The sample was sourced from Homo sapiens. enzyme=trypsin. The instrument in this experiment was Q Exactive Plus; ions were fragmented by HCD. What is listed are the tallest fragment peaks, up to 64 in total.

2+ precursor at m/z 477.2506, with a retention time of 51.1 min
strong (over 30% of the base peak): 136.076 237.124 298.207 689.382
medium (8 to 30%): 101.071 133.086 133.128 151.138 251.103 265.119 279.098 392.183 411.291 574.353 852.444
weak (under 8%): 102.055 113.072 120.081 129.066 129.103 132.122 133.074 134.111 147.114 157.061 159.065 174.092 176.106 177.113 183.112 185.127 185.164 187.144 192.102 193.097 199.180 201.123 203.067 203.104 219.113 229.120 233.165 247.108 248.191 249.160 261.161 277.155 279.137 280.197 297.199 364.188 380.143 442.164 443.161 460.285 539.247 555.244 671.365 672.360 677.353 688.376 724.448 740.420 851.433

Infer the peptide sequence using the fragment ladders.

The precursor has m/z 477.2506 and charge 2+, which gives a neutral mass of 952.487 Da.

y ladder as read from the C-terminus, with water plus a proton (19.018) as the base:
y1 151.138: +132.120 = K(+4.03)
y2 298.207: +147.069 = F
y3 411.291: +113.084 = L/I
y4 574.353: +163.062 = Y
y5 689.382: +115.029 = D
y6 852.444: +163.062 = Y
Whole peptide (MH+) minus the last y ion: 101.05 = T

b-ion ladder, read starting at the N-terminus, from a single proton (1.007):
b2 265.119: +264.112 = possibly T + Y
b3 380.143: +115.024 = D

The spectrum matches TYDYLFK(+4), whose calculated mass is 952.484 Da. Note that the steps do not separate L from I.

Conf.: 0.99
Matched peaks:
mz,ion
120.081,imm F
133.128,y1-H2O
134.111,y1-NH3
136.076,imm Y
151.138,y1
233.165,internal-LF-CO
237.124,a2
247.108,b2-H2O
249.160,internal-YL-CO
251.103,internal-YD-CO
261.161,internal-LF
265.119,b2
277.155,internal-YL
279.098,internal-YD
280.197,y2-H2O
298.207,y2
380.143,b3
392.183,internal-DYL
411.291,y3
442.164,internal-YDY
539.247,internal-DYLF
555.244,internal-YDYL
574.353,y4
671.365,y5-H2O
672.360,y5-NH3
689.382,y5
852.444,y6